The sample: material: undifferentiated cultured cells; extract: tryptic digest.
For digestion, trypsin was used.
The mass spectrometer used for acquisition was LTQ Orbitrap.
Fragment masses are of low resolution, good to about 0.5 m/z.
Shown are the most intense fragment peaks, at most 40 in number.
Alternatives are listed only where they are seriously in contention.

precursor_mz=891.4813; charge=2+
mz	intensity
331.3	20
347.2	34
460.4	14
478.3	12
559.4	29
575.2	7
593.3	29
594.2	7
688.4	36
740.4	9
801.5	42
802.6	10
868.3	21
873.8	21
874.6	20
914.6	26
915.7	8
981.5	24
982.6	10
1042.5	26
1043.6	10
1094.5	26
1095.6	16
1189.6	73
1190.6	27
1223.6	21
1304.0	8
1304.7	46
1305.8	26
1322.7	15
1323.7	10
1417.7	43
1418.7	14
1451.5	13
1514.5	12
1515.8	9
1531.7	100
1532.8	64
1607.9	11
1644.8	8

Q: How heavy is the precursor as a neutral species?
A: 1780.948 Da, the result of (m/z minus 1.00728) times 2.

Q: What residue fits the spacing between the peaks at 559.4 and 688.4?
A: The gap is 129.0, which matches glutamate (E), residue mass 129.0.

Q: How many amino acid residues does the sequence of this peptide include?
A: A total of 15 residues.

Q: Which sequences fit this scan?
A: HLNLDFQLLEVEGVR (firm, 99%)

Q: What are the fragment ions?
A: y3 331.3, y5 559.4, y6 688.4, y7 801.5, y8 914.6, y9 1042.5, y10 1189.6, y11 1304.7, y12 1417.7, y13 1531.7, y14 1644.8, b4 478.3, b5 593.3, b6 740.4, b7 868.3, b8 981.5, b9 1094.5, b10 1223.6, b11 1322.7, b12 1451.5, b14 1607.9, b3-H2O 347.2, b5-H2O 575.2, y4 or b4-H2O 460.4, b5 13C 594.2, y7 13C 802.6, y8 13C 915.7, b8 13C 982.6, y9 13C 1043.6, b9 13C 1095.6, y10 13C 1190.6, y11 13C 1305.8, b11 13C 1323.7, y12 13C 1418.7, y13 13C 1532.8